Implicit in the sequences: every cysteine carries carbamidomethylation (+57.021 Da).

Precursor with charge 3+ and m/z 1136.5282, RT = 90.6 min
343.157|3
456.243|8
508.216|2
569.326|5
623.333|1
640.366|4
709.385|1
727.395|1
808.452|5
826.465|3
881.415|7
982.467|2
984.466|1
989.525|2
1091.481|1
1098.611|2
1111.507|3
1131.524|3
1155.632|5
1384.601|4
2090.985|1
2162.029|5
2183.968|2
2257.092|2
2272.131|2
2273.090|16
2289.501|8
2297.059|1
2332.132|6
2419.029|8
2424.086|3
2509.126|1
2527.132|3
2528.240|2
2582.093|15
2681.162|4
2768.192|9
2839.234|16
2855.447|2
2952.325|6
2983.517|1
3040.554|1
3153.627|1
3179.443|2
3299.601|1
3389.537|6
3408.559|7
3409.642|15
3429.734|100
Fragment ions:
| m/z | ion |
|---|---|
| 508.216 | y4 |
| 881.415 | y7 +PYI |
| 982.467 | y8 +T |
| 1111.507 | y9 +E |
| 2419.029 | y20 |
| 2582.093 | y21 +Y |
| 2681.162 | y22 +V |
| 2768.192 | y23 +S |
| 1384.601 | y23 2+ |
| 2839.234 | y24 +A |
| 2952.325 | y25 +I |
| 3179.443 | y27 +NL |
| 343.157 | b3 +DIN |
| 456.243 | b4 +L |
| 569.326 | b5 +I |
| 640.366 | b6 +A |
| 727.395 | b7 +S |
| 826.465 | b8 +V |
| 989.525 | b9 +Y |
| 2183.968 | b19 |
| 2297.059 | b20 +L |
| 2527.132 | b22 +ET |
| 623.333 | b6-NH3 |
| 709.385 | b7-H2O |
| 808.452 | b8-H2O |
| 2509.126 | b22-H2O |
Proposed sequence: DINLIASVYPETHYDSYDSLETPYISMDR
Assignment confidence: good, 90%
Alternative assignments: nothing close
Mods: none
Share of listed intensity explained: 38%
Cleavages seen: 13 of 28
Order not shown by the fragments: D1-I2, P10-S19, P23-I25, S26-R29

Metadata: The proteins underwent trypsin digestion. Instrument for these spectra: timsTOF Pro.